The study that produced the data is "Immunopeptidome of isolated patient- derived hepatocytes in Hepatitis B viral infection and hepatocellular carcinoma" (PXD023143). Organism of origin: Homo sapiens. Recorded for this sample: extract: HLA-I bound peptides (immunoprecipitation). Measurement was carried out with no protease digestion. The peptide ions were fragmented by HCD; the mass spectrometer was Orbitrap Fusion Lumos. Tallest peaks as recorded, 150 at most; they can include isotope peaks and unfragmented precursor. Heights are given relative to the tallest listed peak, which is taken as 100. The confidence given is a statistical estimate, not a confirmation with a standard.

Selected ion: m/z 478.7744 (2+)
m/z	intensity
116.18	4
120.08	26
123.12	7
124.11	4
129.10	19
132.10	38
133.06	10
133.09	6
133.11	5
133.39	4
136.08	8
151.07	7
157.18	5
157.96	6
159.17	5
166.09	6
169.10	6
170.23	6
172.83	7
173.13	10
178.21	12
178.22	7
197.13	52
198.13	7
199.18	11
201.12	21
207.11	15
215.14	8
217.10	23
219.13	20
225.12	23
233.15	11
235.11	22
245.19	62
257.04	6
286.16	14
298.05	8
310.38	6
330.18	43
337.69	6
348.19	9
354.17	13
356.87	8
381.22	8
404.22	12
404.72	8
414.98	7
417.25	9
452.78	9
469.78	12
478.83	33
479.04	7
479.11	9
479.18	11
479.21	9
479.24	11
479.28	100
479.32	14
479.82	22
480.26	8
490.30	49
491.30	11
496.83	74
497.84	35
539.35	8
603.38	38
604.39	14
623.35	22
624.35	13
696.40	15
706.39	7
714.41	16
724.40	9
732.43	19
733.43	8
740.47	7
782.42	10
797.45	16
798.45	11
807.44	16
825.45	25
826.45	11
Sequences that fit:
1. [Gln->pyro-Glu]-QLELRTTL, almost certain, 99%
Mods: cyclisation to pyroglutamate on the N-terminus
Formula: C42H73N11O14
Monoisotopic mass: 955.5338 Da
Precursor mass error: +0.4 ppm
Matched intensity: 37%
Backbone bonds with an ion: 6 of 7
Protein's organism: Homo sapiens
Precursor neutral mass: 955.534 Da
Fragment matches:
132.10: y1
133.11: y1 isotope
197.13: a2
198.13: a2 isotope
207.11: b2-H2O
215.14: y2-H2O
225.12: b2
233.15: y2
354.17: b3
404.22: b7-H2O²⁺
404.72: b7-H2O²⁺ isotope
490.30: y4
491.30: y4 isotope
603.38: y5
604.39: y5 isotope
623.35: b5
624.35: b5 isotope
696.40: a6
706.39: b6-H2O
714.41: y6-H2O
724.40: b6
732.43: y6
733.43: y6 isotope
797.45: a7
798.45: a7 isotope
807.44: b7-H2O
825.45: b7
826.45: b7 isotope